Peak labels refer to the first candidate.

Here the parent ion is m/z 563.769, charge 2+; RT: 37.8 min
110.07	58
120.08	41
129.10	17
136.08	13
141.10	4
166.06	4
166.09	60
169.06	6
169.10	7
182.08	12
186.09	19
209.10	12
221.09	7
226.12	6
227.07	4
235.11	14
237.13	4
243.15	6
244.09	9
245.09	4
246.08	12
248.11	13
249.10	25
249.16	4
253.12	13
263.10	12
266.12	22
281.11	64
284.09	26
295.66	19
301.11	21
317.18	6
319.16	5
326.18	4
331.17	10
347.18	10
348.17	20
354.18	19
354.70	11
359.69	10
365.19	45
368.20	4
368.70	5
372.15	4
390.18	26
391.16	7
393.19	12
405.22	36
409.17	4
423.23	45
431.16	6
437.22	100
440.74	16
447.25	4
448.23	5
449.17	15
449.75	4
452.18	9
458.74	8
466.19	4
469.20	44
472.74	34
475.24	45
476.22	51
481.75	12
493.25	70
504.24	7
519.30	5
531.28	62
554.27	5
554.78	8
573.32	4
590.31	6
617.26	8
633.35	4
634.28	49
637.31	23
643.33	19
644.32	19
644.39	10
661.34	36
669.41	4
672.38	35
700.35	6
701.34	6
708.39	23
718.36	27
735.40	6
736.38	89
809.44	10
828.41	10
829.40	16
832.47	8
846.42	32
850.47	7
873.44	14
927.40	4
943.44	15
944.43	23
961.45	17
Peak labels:
166.09: y1
281.11: y2
409.17: y3
466.19: y4
634.28: y6
266.12: b2
365.19: b3
493.25: b4
590.31: b5
295.66: b5^2+
661.34: b6
331.17: b6^2+
718.36: b7
359.69: b7^2+
846.42: b8
961.45: b9
263.10: y2-18
391.16: y3-18
449.17: y4-17
617.26: y6-17
248.11: b2-18
249.10: b2-17
347.18: b3-18
348.17: b3-17
475.24: b4-18
476.22: b4-17
643.33: b6-18
644.32: b6-17
700.35: b7-18
701.34: b7-17
828.41: b8-18
829.40: b8-17
943.44: b9-18
944.43: b9-17
633.35: a6
141.10: internal PA-28
169.10: internal PA
186.09: internal GQ
226.12: internal QP
237.13: internal HV
244.09: internal QD
301.11: internal GQD
354.18: internal QPAG
372.15: internal AGQD
469.20: internal PAGQD
110.07: Imm-H
120.08: Imm-F
Sequence: QHVQPAGQDF
Conf.: 0.99
Runners-up: none
Modifications: none
Monoisotopic mass: 1125.5203 Da
Intensity explained: 55%
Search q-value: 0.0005
Protein: Docking protein 2 (DOK2, O60496)
Residues: 382-391
Organism: Homo sapiens
Precursor neutral mass: 1125.523 Da
Order not shown by the fragments: Q1-H2

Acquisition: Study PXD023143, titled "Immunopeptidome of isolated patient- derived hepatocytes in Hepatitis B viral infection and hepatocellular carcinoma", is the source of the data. Organism(s): Homo sapiens. Recorded for this sample: extract: HLA-I bound peptides (immunoprecipitation). Sample preparation did not include digestion with a protease. Mass spectrometer: Orbitrap Fusion Lumos. Fragmentation method: HCD.